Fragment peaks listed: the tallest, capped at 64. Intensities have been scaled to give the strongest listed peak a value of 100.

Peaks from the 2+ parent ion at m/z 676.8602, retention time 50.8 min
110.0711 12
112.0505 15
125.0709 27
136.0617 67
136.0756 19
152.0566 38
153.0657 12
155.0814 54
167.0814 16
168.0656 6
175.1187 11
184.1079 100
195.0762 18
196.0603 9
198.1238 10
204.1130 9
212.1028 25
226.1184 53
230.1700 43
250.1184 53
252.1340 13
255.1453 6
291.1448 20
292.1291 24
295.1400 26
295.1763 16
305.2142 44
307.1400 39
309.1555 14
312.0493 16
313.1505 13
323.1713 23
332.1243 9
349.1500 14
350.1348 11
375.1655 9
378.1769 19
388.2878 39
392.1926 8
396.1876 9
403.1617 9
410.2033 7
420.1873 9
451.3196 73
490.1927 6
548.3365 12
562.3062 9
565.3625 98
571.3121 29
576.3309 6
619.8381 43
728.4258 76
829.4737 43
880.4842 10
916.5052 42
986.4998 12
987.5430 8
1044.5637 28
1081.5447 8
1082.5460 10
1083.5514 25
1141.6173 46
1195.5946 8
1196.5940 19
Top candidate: NPPGASTYNK[TMTpro]
Probability correct: 99%
Alternatives: -
Chemical formula: C53[13C]7H94N14[15N]2O19
Intensity explained: 60%
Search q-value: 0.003
Protein: Heterogeneous nuclear ribonucleoprotein U-like protein 1 (HNRNPUL1, Q9BUJ2)
Neutral mass: 1351.706 Da
Fragment matches: 136.0756 -> imm Y | 155.0814 -> int(PG) | 184.1079 -> a2 | 195.0762 -> b2-NH3 | 212.1028 -> b2 | 226.1184 -> int(PGA) | 252.1340 -> int(PPG) | 291.1448 -> b3-H2O | 292.1291 -> b3-NH3 | 305.2142 -> intact tag | 309.1555 -> b3 | 313.1505 -> int(PGAS) | 323.1713 -> int(PPGA) | 349.1500 -> b4-NH3 | 410.2033 -> int(PPGAS) | 420.1873 -> b5-NH3 | 451.3196 -> y1 | 548.3365 -> y2-NH3 | 562.3062 -> y8-H2O++ | 565.3625 -> y2 | 571.3121 -> y8++ | 619.8381 -> y9++ | 728.4258 -> y3 | 829.4737 -> y4 | 916.5052 -> y5 | 987.5430 -> y6 | 1044.5637 -> y7 | 1141.6173 -> y8

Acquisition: Taxonomy: Homo sapiens. The proteins had been digested by trypsin. Recorded with HCD fragmentation (instrument: Orbitrap Exploris 480).